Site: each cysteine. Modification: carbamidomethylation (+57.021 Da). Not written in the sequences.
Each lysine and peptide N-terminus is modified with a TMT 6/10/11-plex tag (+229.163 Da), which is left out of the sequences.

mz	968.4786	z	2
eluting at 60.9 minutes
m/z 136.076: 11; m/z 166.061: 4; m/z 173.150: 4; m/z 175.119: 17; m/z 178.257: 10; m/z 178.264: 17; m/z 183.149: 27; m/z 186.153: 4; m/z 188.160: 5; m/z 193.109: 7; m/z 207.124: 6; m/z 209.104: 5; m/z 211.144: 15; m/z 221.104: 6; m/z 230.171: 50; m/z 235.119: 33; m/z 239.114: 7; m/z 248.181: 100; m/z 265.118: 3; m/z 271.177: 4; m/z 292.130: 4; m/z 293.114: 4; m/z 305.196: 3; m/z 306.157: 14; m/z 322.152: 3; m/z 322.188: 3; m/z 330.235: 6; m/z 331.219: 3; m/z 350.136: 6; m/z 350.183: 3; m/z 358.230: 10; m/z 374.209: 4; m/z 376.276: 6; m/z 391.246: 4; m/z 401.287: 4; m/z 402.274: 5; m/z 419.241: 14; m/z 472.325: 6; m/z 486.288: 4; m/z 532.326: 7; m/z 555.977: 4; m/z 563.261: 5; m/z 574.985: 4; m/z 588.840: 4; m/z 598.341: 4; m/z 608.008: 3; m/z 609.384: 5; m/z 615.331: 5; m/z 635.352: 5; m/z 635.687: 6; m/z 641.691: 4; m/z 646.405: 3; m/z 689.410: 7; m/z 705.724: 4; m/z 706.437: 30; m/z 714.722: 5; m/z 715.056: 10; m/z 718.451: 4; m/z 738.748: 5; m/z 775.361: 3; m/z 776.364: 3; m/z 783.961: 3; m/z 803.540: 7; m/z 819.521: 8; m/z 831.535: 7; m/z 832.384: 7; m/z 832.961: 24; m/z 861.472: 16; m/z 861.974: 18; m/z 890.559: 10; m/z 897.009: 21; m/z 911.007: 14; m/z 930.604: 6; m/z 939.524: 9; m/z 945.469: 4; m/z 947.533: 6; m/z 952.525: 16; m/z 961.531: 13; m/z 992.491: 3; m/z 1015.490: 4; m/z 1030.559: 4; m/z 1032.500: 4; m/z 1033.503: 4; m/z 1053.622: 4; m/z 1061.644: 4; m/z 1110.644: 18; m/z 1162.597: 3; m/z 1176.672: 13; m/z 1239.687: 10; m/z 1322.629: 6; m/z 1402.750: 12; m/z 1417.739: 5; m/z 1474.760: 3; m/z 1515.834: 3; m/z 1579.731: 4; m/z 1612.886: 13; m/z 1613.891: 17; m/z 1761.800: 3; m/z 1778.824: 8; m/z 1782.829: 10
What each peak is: 175.119: y1 | 230.171: cleaved tag | 330.235: a1 | 358.230: b1 | 486.288: b2 | 563.261: y4 | 615.331: b3 | 775.361: b4 | 832.384: b5 | 945.469: b6 | 1032.500: b7 | 1033.503: b7 13C
ID: QQECGISVLEQMER
Match probability: 0.90
Lower-ranked matches: none found
PTMs: only the fixed ones | Formula: C76[13C]4H135N22[15N]O28S2 | Monoisotopic mass: 1934.9393 Da | Intensity explained: 13% | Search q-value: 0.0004 | Source protein: Evolutionarily conserved signaling intermediate in Toll pathway, mitochondrial (Ecsit, A0A9J7GY04) | Residues the ladder does not order: V8-E10, Q11-E13

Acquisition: Sample from Cricetulus griseus. The sample: tmt channels: CHO-K1-IgG cells, CHL-YN-IgG cells, lung tissue (triplicates); fraction: 24. The sample was digested using trypsin. Precursors were fragmented using HCD; instrument: Orbitrap Fusion Lumos.